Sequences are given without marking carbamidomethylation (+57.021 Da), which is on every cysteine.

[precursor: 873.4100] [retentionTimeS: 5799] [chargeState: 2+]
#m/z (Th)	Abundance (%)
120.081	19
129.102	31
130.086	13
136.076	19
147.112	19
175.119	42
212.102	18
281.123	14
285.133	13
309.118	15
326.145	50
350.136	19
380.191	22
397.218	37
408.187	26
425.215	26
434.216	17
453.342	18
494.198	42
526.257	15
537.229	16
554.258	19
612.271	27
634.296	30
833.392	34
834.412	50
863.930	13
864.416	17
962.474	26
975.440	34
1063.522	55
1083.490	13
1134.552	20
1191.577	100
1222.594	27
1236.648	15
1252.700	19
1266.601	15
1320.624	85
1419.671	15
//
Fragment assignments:
175.119  y1 +R
434.216  y3 +QM
634.296  y5 +AE
834.412  y7 +SL
962.474  y8 +Q
1063.522  y9 +T
1134.552  y10 +A
1191.577  y11 +G
1320.624  y12 +E
1419.671  y13 +V
212.102  b3 +PGG
326.145  b4 +N
425.215  b5 +V
554.258  b6 +E
309.118  b4-NH3
408.187  b5-NH3
537.229  b6-NH3
397.218  a5
864.416  parent-NH3(2+)
Proposed sequence: PGGNVEGATQSLAEQMR selected as M+1 - fairly confident, 90%
Molecular formula: C70H117N23O27S
Calculated mass: 1743.8210 Da
Bonds covered: 11 of 16
Protein match: Sequestosome-1 (SQSTM1, Q13501)
Position in protein: 296-312
Protein's organism: Homo sapiens
Precursor neutral mass: 1744.805 Da (M+1 peak)
Order taken from the database: P1-G3, S11-L12, A13-E14, Q15-M16

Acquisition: Organism: Homo sapiens. Experimental condition: run type: fraction series; strain: HEK293; material: cells; dose: 250 µg peptide; fraction: 03. The digest was prepared with trypsin. Which fragmentation method? HCD.